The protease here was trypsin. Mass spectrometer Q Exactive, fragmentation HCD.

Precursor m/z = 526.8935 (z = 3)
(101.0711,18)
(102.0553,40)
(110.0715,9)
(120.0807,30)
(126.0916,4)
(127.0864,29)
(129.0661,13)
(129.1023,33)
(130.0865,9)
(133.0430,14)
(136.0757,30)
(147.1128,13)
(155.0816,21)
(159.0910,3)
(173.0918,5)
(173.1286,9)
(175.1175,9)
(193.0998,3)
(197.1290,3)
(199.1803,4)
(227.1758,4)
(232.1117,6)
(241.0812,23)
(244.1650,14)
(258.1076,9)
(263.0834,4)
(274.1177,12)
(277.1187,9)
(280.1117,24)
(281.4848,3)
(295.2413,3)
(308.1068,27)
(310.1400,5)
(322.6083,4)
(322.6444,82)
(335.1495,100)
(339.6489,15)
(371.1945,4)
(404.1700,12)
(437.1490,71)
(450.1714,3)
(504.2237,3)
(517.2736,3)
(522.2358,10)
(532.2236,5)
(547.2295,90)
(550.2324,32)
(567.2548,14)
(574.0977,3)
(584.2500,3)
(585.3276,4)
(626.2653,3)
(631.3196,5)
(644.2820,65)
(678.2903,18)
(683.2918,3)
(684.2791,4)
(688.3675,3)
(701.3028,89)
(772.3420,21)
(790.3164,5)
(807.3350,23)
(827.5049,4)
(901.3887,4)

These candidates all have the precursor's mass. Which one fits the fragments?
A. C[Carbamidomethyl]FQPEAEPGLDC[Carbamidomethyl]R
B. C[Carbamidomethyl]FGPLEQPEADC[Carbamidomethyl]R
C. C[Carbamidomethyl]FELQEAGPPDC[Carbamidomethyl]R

Result: C, C[Carbamidomethyl]FELQEAGPPDC[Carbamidomethyl]R.

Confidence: 99%
Peak labels: 101.0711 = immonium Q | 102.0553 = immonium E | 120.0807 = immonium F | 127.0864 = int GP-CO | 129.0661 = int AG | 133.0430 = a1 | 155.0816 = int GP | 175.1175 = y1 | 258.1076 = int QE | 274.1177 = y4^2 | 277.1187 = int FE | 280.1117 = a2 | 308.1068 = b2 | 310.1400 = int PPD | 322.6444 = y5^2 | 335.1495 = y2 | 371.1945 = int ELQ | 437.1490 = b3 | 450.1714 = y3 | 522.2358 = a4 | 532.2236 = b4-H2O | 547.2295 = y4 | 550.2324 = b4 | 626.2653 = y5-H2O | 644.2820 = y5 | 678.2903 = b5 | 683.2918 = y6-H2O | 684.2791 = y6-NH3 | 701.3028 = y6 | 772.3420 = y7 | 807.3350 = b6 | 901.3887 = y8